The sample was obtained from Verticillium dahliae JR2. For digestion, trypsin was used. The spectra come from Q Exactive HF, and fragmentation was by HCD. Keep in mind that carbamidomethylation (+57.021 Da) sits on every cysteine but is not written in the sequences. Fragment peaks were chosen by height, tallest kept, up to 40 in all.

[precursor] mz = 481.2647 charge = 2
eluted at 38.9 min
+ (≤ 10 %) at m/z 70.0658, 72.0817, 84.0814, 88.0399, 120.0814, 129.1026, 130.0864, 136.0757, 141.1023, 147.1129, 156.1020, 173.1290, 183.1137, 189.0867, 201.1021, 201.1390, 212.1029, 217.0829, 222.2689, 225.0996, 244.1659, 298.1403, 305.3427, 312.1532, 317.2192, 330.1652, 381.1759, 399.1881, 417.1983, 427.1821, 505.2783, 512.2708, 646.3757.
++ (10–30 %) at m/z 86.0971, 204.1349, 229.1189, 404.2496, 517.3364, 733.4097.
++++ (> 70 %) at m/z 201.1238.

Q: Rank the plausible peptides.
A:
1. DLSELSLGK - near certain

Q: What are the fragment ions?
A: 201.1238 is a2, 733.4097 is y7, 86.0971 is L/I immonium, 229.1189 is b2, 204.1349 is y2, 404.2496 is y4, 517.3364 is y5, 317.2192 is y3, 217.0829 is internal SE, 129.1026 is y1-H2O, 646.3757 is y6, 417.1983 is internal SELS, 330.1652 is internal LSE, 147.1129 is y1, 88.0399 is a1, 189.0867 is internal SE-CO, 84.0814 is K-NH3 immonium, 298.1403 is b3-H2O, 427.1821 is b4-H2O, 130.0864 is y1-NH3, 312.1532 is internal LSE-H2O

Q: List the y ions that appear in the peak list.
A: y1, y2, y3, y4, y5, y6 and y7.

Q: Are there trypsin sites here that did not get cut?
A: No.

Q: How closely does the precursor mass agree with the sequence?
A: The computed m/z is 481.2637; the error is therefore +2.2 ppm.